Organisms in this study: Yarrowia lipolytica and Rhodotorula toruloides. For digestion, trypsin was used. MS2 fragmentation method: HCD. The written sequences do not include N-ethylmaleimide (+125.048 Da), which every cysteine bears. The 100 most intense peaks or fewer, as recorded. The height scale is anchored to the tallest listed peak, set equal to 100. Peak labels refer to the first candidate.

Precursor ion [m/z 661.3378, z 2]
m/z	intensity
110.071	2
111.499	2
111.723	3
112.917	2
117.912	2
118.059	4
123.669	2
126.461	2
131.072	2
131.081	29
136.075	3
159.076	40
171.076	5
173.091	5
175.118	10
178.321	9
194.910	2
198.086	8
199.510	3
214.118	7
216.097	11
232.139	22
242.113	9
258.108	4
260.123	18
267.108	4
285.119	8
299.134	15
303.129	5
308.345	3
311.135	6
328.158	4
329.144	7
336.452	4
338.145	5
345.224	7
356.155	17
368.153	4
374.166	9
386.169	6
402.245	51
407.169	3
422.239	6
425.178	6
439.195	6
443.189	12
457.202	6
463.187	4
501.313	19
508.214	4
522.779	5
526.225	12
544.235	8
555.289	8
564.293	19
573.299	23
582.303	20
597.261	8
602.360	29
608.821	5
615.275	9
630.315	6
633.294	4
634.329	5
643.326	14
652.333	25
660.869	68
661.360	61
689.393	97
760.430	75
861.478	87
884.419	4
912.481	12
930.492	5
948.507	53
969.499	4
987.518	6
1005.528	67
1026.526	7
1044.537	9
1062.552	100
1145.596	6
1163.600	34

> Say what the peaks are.
175.12: y(1) | 232.14: y(2) | 345.22: y(3) | 402.25: y(4) | 501.31: y(5) | 602.36: y(6) | 689.39: y(7) | 760.43: y(8) | 861.48: y(9) | 948.51: y(10) | 1005.53: y(11) | 1062.55: y(12) | 1163.60: y(13) | 582.30: y(13)²⁺ | 159.08: b(2) | 260.12: b(3) | 374.17: b(5) | 422.24: y(9)-H2O²⁺ | 930.49: y(10)-H2O | 987.52: y(11)-H2O | 1044.54: y(12)-H2O | 522.78: y(12)-H2O²⁺ | 1145.60: y(13)-H2O | 573.30: y(13)-H2O²⁺ | 608.82: y(14)-H2O²⁺ | 242.11: b(3)-H2O | 299.13: b(4)-H2O | 356.16: b(5)-H2O | 443.19: b(6)-H2O | 544.24: b(7)-H2O | 615.28: b(8)-H2O | 131.08: a(2) | 652.33: prec-H2O²⁺ | 173.09: internal AT | 198.09: internal TGG-H2O | 216.10: internal TGG | 303.13: internal TGGS

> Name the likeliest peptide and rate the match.
SATGGSTASTVGLGR (confident, 99%)

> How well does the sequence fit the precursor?
The deviation from the calculated m/z of 661.3390 is -1.7 ppm.

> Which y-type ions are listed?
y1, y2, y3, y4, y5, y6, y7, y8, y9, y10, y11, y12 and y13.

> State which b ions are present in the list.
b2, b3 and b5.